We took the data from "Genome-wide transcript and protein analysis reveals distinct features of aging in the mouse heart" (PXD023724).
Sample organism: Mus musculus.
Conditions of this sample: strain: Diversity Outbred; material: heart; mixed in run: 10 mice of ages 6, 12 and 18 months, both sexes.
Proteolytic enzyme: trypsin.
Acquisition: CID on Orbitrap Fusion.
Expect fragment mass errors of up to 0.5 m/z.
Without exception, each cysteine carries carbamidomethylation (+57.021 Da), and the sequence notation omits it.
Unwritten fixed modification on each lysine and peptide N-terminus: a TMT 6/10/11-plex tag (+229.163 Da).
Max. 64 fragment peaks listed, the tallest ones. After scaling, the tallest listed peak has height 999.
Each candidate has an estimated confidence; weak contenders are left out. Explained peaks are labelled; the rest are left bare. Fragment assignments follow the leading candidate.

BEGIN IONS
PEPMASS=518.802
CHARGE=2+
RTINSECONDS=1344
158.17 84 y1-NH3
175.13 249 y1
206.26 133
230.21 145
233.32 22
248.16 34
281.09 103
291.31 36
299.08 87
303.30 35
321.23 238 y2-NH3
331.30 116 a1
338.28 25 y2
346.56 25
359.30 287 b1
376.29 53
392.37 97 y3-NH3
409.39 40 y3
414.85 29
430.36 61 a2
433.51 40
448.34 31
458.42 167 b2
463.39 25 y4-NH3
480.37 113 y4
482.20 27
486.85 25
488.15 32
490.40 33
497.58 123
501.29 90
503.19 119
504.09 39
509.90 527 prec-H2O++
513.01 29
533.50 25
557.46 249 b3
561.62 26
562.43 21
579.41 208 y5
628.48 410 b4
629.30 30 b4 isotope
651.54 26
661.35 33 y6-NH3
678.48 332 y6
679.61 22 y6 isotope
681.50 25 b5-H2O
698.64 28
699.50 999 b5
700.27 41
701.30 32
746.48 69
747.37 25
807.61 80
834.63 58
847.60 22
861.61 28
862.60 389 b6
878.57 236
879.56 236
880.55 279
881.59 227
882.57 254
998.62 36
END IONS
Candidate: EVVAAYR [confident]
Elemental formula: C44[13C]4H78N11[15N]O13 | Backbone bonds with an ion: 6 of 6 | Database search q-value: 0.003 | Cleavage: one end was not made by the enzyme | Stretches of unproven order: none